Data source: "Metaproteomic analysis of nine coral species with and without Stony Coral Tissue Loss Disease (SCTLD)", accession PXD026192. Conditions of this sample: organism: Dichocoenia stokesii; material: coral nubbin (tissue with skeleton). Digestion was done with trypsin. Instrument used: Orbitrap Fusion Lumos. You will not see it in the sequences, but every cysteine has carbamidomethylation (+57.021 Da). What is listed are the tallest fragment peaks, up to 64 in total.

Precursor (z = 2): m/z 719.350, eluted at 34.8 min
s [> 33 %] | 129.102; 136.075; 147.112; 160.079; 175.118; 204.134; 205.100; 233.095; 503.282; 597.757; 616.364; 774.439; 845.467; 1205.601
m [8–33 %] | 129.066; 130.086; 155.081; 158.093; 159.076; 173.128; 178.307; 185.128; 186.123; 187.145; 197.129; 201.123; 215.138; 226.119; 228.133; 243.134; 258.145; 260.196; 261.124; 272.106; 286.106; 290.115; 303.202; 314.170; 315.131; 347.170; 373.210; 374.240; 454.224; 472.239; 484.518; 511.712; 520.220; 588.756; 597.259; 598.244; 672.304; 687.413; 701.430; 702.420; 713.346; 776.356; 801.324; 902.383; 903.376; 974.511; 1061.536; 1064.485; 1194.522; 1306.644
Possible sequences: {"MTGSSEASAIEAVGK": "very strong"}
Mods: none; Backbone bonds with an ion: 13 of 14
Fragment annotation:
y1	147.11
y2	204.13
y3	303.20
y4	374.24
y5	503.28
y6	616.36
y8	774.44
y9	845.47
y10	974.51
y11	1061.54
y13	1205.60
y14	1306.64
b2	233.10
b3	290.12
y1-H2O	129.10
y1-NH3	130.09
y2-H2O	186.12
b3-H2O	272.11
a2	205.10
int AVG	228.13
int AIE	314.17